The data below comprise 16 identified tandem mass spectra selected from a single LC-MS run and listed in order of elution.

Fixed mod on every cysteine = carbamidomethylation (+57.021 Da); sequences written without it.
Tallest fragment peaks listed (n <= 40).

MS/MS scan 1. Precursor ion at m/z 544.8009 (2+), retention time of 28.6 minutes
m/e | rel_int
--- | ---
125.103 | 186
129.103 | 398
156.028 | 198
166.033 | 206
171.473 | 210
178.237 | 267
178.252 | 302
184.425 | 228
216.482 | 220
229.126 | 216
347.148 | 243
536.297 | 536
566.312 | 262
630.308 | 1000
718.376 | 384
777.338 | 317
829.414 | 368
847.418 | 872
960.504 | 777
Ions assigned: [(718.376, "y6+"), (847.418, "y7+ +E"), (960.504, "y8+ +L"), (829.414, "b7+"), (129.103, "y1-H2O+"), (536.297, "parent-NH3++")]
Call: KLEESQNIK (almost certain, 99%)
Elemental formula: C46H81N13O17; Bond coverage: 4 of 8

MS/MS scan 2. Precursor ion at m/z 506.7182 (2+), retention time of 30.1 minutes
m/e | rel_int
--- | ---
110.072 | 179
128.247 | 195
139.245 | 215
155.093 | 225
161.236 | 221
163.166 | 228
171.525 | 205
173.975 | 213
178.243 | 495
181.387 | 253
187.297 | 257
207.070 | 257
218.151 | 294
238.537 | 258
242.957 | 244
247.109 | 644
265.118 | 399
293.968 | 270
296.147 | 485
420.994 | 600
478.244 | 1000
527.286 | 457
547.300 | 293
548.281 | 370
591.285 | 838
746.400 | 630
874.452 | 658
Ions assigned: [(218.151, "y2+ +AK"), (591.285, "y5+ +PEM[Oxidation]"), (296.147, "y5++"), (527.286, "y5-CH4SO+"), (265.118, "a2+")]
Call: EYEPEM[Oxidation]AK (highly likely, 90%)
Elemental formula: C43H65N9O17S; Bond coverage: 2 of 7

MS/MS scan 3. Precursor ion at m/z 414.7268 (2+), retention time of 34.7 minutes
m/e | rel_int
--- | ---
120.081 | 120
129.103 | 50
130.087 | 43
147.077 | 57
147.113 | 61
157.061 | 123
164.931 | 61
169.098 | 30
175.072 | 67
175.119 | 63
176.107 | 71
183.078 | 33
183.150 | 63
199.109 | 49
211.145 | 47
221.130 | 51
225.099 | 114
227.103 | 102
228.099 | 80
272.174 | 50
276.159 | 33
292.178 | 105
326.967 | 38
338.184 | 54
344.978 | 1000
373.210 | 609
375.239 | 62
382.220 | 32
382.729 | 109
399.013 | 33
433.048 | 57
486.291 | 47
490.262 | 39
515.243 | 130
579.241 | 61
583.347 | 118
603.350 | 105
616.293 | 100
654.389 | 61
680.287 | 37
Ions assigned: [(147.113, "y1+ +K"), (276.159, "y2+ +E"), (373.210, "y3+ +P"), (486.291, "y4+ +I"), (583.347, "y5+ +P"), (292.178, "y5++"), (654.389, "y6+ +A"), (175.072, "b2+ +SS"), (129.103, "y1-H2O+"), (130.087, "y1-NH3+"), (157.061, "b2-H2O+"), (228.099, "b3-H2O+"), (147.077, "a2+")]
Call: SSAPIPEK (almost certain, 99%)
Elemental formula: C36H61N9O13; Bond coverage: 6 of 7

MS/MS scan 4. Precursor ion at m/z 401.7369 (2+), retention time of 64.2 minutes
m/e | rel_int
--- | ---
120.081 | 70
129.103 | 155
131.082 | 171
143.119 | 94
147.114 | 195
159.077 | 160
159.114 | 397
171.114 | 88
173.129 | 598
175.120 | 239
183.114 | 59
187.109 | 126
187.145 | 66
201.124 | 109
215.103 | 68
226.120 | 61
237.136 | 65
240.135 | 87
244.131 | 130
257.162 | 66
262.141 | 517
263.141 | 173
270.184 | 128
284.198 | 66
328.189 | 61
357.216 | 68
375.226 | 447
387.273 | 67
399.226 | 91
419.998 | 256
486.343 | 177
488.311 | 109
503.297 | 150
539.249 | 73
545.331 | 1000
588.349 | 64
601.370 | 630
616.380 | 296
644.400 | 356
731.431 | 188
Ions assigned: [(147.114, "y1+ +K"), (262.141, "y2+ +D"), (375.226, "y3+ +L"), (488.311, "y4+ +I"), (545.331, "y5+ +G"), (644.400, "y6+ +V"), (731.431, "y7+ +S"), (159.077, "b2+ +AS"), (129.103, "y1-H2O+"), (244.131, "y2-H2O+"), (357.216, "y3-H2O+"), (240.135, "b3-H2O+"), (131.082, "a2+"), (143.119, "int(GI-CO)"), (159.114, "int(SV-CO)"), (171.114, "int(GI)"), (187.109, "int(SV)"), (270.184, "int(VGI)"), (284.198, "int(GIL)"), (399.226, "int(GILD)")]
Call: ASVGILDK (almost certain, 99%)
Elemental formula: C35H63N9O12; Bond coverage: 7 of 7

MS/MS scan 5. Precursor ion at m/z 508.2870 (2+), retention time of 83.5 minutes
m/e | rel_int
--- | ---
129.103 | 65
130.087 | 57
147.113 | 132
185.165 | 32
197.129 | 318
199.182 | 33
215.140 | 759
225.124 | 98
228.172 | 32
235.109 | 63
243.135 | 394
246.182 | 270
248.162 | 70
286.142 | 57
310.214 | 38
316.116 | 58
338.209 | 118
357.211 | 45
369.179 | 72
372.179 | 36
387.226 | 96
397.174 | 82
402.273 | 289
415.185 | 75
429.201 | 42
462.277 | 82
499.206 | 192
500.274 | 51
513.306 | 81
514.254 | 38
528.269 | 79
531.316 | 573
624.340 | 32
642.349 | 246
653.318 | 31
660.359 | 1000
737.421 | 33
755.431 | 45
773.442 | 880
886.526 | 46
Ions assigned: [(147.113, "y1+ +K"), (246.182, "y2+ +V"), (402.273, "y4+ +GV"), (531.316, "y5+ +E"), (660.359, "y6+ +E"), (773.442, "y7+ +L"), (387.226, "y7++"), (886.526, "y8+ +L"), (243.135, "b2+ +EL"), (129.103, "y1-H2O+"), (130.087, "y1-NH3+"), (228.172, "y2-H2O+"), (513.306, "y5-H2O+"), (642.349, "y6-H2O+"), (755.431, "y7-H2O+"), (225.124, "b2-H2O+"), (338.209, "b3-H2O+"), (653.318, "b6-H2O+"), (215.140, "a2+"), (286.142, "int(EGV)"), (316.116, "int(EEG)"), (372.179, "int(LEE)"), (415.185, "int(EEGV)"), (429.201, "int(LEEG)")]
Call: ELLEEGVVK (almost certain, 99%)
Elemental formula: C45H78N10O16; Bond coverage: 7 of 8

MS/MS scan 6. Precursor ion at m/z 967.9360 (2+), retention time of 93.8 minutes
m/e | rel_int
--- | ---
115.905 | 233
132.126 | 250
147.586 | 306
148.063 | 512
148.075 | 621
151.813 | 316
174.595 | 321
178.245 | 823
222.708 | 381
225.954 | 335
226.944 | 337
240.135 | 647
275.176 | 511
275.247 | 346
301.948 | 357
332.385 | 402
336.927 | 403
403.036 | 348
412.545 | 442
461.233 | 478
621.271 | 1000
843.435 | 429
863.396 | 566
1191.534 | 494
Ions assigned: [(275.176, "y2+ +QK"), (461.233, "y4+ +AD"), (621.271, "y5+ +C"), (863.396, "y7+ +EI"), (1191.534, "y10+ +NDV"), (240.135, "b3-H2O+")]
Call: LSGEIDENDVEICADQK (highly likely, 90%)
Elemental formula: C78H127N21O34S; Bond coverage: 5 of 16

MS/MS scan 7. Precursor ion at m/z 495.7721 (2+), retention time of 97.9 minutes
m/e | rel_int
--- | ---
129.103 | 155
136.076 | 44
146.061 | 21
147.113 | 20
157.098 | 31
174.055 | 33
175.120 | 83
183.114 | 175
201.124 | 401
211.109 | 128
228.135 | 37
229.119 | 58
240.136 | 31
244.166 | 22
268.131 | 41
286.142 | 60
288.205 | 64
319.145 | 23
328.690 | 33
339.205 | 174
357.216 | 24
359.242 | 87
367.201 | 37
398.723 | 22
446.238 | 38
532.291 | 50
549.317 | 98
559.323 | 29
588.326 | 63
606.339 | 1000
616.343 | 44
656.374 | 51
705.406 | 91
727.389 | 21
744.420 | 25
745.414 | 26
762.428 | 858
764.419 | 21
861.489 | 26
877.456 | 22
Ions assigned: [(175.120, "y1+ +R"), (446.238, "y4+ +AAE"), (559.323, "y5+ +L"), (877.456, "y8+ +NFG"), (228.135, "b2+ +LN"), (616.343, "b6+"), (211.109, "b2-NH3+")]
Call: LNFGLAAER (highly likely, 90%)
Elemental formula: C44H71N13O13; Bond coverage: 6 of 8

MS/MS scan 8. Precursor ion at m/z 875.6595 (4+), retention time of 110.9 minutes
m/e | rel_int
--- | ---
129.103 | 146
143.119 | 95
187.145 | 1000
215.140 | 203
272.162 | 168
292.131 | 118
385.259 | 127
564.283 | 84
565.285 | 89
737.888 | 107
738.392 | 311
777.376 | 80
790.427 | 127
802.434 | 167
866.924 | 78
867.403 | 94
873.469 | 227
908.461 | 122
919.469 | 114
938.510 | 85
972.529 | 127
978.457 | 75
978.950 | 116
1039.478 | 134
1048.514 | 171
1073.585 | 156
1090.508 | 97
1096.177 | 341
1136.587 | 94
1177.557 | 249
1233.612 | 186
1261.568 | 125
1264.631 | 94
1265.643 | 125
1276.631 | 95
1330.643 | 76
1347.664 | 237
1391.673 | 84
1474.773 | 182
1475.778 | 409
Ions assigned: [(790.427, "y7+"), (919.469, "y8+ +E"), (1048.514, "y9+ +E"), (1177.557, "y10+ +E"), (1276.631, "y11+ +V"), (777.376, "y13++ +YN"), (215.140, "b2+ +TI"), (272.162, "b3+ +G"), (129.103, "y1-H2O+"), (1090.508, "y19-H2O++"), (187.145, "a2+")]
Call: TIGLDSTYKGHEELTGEDYNVEEEGDRAPFK (highly likely, 90%)
Elemental formula: C151H227N39O57; Bond coverage: 8 of 30

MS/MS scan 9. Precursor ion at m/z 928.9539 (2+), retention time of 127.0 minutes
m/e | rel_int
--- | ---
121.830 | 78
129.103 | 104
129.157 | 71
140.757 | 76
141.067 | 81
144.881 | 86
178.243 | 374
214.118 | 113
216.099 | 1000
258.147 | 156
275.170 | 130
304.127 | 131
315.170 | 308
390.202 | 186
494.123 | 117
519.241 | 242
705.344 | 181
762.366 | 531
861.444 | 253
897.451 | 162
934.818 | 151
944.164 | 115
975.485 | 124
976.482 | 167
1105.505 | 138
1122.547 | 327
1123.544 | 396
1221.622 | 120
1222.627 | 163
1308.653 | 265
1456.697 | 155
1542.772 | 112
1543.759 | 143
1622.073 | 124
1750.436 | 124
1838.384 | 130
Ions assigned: [(275.170, "y2+ +QK"), (390.202, "y3+ +D"), (519.241, "y4+ +E"), (705.344, "y6+ +SV"), (762.366, "y7+ +G"), (861.444, "y8+ +V"), (975.485, "y9+ +N"), (1122.547, "y10+ +F"), (1221.622, "y11+ +V"), (1308.653, "y12+ +S"), (1542.772, "y14+ +SF"), (216.099, "b2+ +TN"), (315.170, "b3+ +V"), (129.103, "y1-H2O+"), (258.147, "y2-NH3+"), (1105.505, "y10-NH3+"), (214.118, "int(NV)"), (1123.544, "y10+ iso1"), (1222.627, "y11+ iso1")]
Call: TNVSFSVFNVGSVEDQK (almost certain, 99%)
Elemental formula: C81H125N21O29; Bond coverage: 12 of 16

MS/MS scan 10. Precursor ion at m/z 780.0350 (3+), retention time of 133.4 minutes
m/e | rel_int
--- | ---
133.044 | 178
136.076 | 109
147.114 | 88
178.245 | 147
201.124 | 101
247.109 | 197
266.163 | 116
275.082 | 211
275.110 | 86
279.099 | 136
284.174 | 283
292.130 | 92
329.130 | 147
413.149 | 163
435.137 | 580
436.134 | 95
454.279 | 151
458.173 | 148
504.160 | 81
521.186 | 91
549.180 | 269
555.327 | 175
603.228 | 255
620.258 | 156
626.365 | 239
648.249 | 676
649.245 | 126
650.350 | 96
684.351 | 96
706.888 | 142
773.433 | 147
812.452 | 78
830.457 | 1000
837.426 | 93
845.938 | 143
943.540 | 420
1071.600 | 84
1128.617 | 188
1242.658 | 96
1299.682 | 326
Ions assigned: [(147.114, "y1+ +K"), (284.174, "y2+ +H"), (454.279, "y4+ +AV"), (555.327, "y5+ +T"), (626.365, "y6+ +A"), (773.433, "y7+ +F"), (830.457, "y8+ +G"), (943.540, "y9+ +I"), (1071.600, "y10+ +Q"), (1128.617, "y11+ +G"), (1242.658, "y12+ +N"), (1299.682, "y13+ +G"), (650.350, "y13++"), (706.888, "y14++ +I"), (845.938, "y16++ +YD"), (435.137, "b3+ +[Gln->pyro-Glu]-QYC"), (549.180, "b4+ +N"), (648.249, "b5+ +V"), (266.163, "y2-H2O+"), (812.452, "y8-H2O+"), (837.426, "y16-NH3++"), (247.109, "a2+"), (521.186, "a4+"), (275.082, "int(CN)"), (279.099, "int(YD)"), (133.044, "immonium C(cam)"), (136.076, "immonium Y")]
Call: [Gln->pyro-Glu]-QYCNVYDIGNGQIGFATAVHK (almost certain, 99%)
Elemental formula: C104H152N28O32S; Bond coverage: 16 of 20

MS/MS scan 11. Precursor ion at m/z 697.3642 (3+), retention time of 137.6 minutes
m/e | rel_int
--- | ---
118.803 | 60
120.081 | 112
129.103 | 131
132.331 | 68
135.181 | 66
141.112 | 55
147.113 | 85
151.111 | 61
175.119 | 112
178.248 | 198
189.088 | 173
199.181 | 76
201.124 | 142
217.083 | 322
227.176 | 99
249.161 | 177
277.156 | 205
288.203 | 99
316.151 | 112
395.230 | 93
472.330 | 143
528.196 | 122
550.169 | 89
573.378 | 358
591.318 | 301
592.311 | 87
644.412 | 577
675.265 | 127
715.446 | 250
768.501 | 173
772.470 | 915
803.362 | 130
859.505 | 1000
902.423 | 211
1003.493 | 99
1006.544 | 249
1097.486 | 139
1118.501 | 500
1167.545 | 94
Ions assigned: [(175.119, "y1+ +R"), (288.203, "y2+ +L"), (472.330, "y4+ +AL"), (573.378, "y5+ +T"), (644.412, "y6+ +A"), (715.446, "y7+ +A"), (772.470, "y8+ +G"), (859.505, "y9+ +S"), (217.083, "b2+ +SE"), (316.151, "b3+ +V"), (591.318, "b5+ +KF"), (1003.493, "b9+"), (1118.501, "b10+ +D"), (189.088, "a2+"), (199.181, "int(LL-CO)"), (201.124, "int(LS)"), (227.176, "int(LL)"), (528.196, "int(PGEED)"), (120.081, "immonium F")]
Call: SEVKFPGEEDLSGAATALLR (almost certain, 99%)
Elemental formula: C91H148N24O32; Bond coverage: 13 of 19

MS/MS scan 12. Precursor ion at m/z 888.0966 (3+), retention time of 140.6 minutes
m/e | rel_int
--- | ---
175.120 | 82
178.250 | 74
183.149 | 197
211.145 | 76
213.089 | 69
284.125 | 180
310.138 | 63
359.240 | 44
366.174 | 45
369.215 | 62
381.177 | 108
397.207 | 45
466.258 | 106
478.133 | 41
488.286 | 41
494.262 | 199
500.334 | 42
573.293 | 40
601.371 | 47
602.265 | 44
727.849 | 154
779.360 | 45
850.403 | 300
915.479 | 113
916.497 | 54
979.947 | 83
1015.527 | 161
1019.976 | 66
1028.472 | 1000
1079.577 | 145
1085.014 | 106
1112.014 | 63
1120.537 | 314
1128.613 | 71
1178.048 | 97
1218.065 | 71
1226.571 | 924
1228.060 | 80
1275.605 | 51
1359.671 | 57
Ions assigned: [(175.120, "y1+ +R"), (727.849, "y12++"), (979.947, "y17++"), (1028.472, "y18++ +P"), (1085.014, "y19++ +I"), (1120.537, "y20++ +A"), (1178.048, "y21++ +D"), (1226.571, "y22++ +P"), (850.403, "y23+++ +P"), (211.145, "b2+ +LP"), (494.262, "b5+ +PDA"), (1112.014, "y20-NH3++"), (1218.065, "y22-NH3++"), (183.149, "a2+"), (213.089, "int(PD)"), (284.125, "int(PDA)"), (310.138, "int(PPD)"), (381.177, "int(PPDA)"), (397.207, "int(PDAI)")]
Call: LPPDAIPGNFADRECLLGMEFSGR (highly likely, 90%)
Elemental formula: C116H180N32O36S2; Bond coverage: 9 of 23

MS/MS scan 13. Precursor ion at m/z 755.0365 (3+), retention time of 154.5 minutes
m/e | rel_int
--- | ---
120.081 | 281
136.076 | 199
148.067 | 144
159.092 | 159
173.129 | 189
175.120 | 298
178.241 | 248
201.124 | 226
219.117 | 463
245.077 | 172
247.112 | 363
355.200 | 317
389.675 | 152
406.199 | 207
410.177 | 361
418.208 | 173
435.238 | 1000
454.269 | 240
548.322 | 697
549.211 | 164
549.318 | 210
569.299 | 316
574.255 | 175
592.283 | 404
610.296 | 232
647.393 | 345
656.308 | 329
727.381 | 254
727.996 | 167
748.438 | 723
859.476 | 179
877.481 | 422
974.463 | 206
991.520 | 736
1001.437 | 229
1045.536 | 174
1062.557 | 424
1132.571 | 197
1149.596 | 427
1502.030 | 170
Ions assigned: [(175.120, "y1+ +R"), (435.238, "y3+ +PY"), (548.322, "y4+ +L"), (647.393, "y5+ +V"), (748.438, "y6+ +T"), (877.481, "y7+ +E"), (991.520, "y8+ +N"), (1062.557, "y9+ +A"), (1149.596, "y10+ +S"), (247.112, "b2+ +M[Oxidation]V"), (410.177, "b3+ +Y"), (610.296, "b5+ +SI"), (1001.437, "b8+ +FDE"), (418.208, "y3-NH3+"), (859.476, "y7-H2O+"), (1045.536, "y9-NH3+"), (1132.571, "y10-NH3+"), (592.283, "b5-H2O+"), (219.117, "a2+"), (173.129, "int(SI-CO)"), (201.124, "int(SI)"), (245.077, "int(DE)"), (120.081, "immonium F"), (136.076, "immonium Y")]
Call: M[Oxidation]VYSIFDELSANETVLPYR (almost certain, 99%)
Elemental formula: C102H155N23O33S; Bond coverage: 13 of 18

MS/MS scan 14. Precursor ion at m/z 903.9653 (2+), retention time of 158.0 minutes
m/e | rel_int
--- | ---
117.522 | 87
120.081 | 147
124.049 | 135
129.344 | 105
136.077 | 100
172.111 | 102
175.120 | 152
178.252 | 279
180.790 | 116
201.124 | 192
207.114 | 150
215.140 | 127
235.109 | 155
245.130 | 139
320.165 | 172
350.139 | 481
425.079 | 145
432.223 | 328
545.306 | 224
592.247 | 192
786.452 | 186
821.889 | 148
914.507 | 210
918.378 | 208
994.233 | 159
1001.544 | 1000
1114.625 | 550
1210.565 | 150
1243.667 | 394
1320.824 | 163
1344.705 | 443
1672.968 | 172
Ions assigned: [(175.120, "y1+ +R"), (432.223, "y4+ +GAE"), (545.306, "y5+ +L"), (786.452, "y7+ +QI"), (914.507, "y8+ +Q"), (1001.544, "y9+ +S"), (1114.625, "y10+ +L"), (1243.667, "y11+ +E"), (1344.705, "y12+ +T"), (235.109, "b2+ +SF"), (350.139, "b3+ +D"), (207.114, "a2+"), (201.124, "int(LS)"), (215.140, "int(LT)"), (120.081, "immonium F")]
Call: SFDLTELSQQILGAER (almost certain, 99%)
Elemental formula: C78H127N21O28; Bond coverage: 11 of 15

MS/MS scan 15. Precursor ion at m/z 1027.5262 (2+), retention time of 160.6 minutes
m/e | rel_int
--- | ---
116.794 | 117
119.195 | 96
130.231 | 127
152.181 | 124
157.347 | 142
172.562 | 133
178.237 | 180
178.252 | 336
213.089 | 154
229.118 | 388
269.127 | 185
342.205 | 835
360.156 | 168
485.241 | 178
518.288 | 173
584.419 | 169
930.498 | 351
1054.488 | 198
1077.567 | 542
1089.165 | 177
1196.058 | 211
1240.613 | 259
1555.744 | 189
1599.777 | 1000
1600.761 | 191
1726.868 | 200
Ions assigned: [(518.288, "y4+"), (930.498, "y8+"), (1077.567, "y9+ +F"), (1240.613, "y10+ +Y"), (1599.777, "y13+ +PDF"), (229.118, "b2+ +LD"), (342.205, "b3+ +I"), (213.089, "int(PD)"), (360.156, "int(PDF)"), (485.241, "int(NQIE)")]
Call: LDILPDFYFGNQIELEK (highly likely, 90%)
Elemental formula: C97H144N20O29; Bond coverage: 7 of 16

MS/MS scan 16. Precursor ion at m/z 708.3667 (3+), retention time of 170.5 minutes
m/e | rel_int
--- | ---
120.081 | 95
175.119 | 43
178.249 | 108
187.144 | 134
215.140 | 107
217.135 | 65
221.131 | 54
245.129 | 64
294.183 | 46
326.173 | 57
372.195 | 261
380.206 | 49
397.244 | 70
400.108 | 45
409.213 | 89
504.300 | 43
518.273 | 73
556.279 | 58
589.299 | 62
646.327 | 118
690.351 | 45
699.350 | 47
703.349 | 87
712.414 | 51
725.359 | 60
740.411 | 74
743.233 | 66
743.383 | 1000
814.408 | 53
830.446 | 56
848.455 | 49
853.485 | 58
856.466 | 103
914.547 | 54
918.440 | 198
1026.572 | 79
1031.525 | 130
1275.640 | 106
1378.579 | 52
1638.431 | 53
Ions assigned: [(409.213, "y3+ +FDK"), (556.279, "y4+ +F"), (703.349, "y5+ +F"), (918.440, "y7+ +SQ"), (1031.525, "y8+ +I"), (1275.640, "y10+ +PF"), (848.455, "b8+"), (830.446, "b8-H2O+"), (221.131, "a2+"), (120.081, "immonium F")]
Call: TFTLNLSAPFISQFFFDK (highly likely, 90%)
Elemental formula: C104H147N21O27; Bond coverage: 6 of 17

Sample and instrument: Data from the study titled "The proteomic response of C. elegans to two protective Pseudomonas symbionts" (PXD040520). Sampled organism(s): Caenorhabditis elegans. Sample details: material: whole body; genotype: wild type; treatment: Pseudomonas lurida MYb11; time: 12 h post L4 (young adult); medium: peptone-free medium plates. enzyme=trypsin. The instrument was Orbitrap Fusion Lumos, and the fragmentation method was HCD.